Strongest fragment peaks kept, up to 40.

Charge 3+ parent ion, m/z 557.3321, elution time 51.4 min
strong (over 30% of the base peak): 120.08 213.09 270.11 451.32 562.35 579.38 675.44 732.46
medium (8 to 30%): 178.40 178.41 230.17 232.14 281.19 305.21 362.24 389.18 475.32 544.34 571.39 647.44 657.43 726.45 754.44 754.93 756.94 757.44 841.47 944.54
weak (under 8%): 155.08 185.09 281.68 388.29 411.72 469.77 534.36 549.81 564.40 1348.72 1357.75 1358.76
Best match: [TMTpro]-GLSIGPDFQK[TMTpro] 99%
Backbone bonds with an ion: 9 of 9; Source protein: Calponin-2 (CNN2, Q99439); Location: 43-52; Species: Homo sapiens; Residues whose order the peaks leave open: none
Ion assignments: {"120.08": "imm(F)", "155.08": "internal-GP", "185.09": "internal-PD-CO", "213.09": "internal-PD", "270.11": "internal-GPD", "281.68": "y2-NH3²⁺", "305.21": "whole tag", "362.24": "b1", "451.32": "y1", "469.77": "y5²⁺", "475.32": "b2", "534.36": "a3", "544.34": "b3-H2O", "562.35": "b3", "579.38": "y2", "647.44": "a4", "657.43": "b4-H2O", "675.44": "b4", "726.45": "y3", "732.46": "b5", "841.47": "y4", "944.54": "b7"}

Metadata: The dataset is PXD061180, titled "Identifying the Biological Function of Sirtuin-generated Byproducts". The sample originates from Homo sapiens. The sample: strain: HCT116; material: cell lysate; extract: soluble fraction after 48-58 °C heat gradient; multiplexed treatments: water control, O-acetyl-ADP-ribose, ADP-ribose, nicotinamide, NAD, AMP (1 mM each). Peptides were produced with trypsin as the protease. How were the spectra acquired? On Orbitrap Fusion Lumos, using HCD.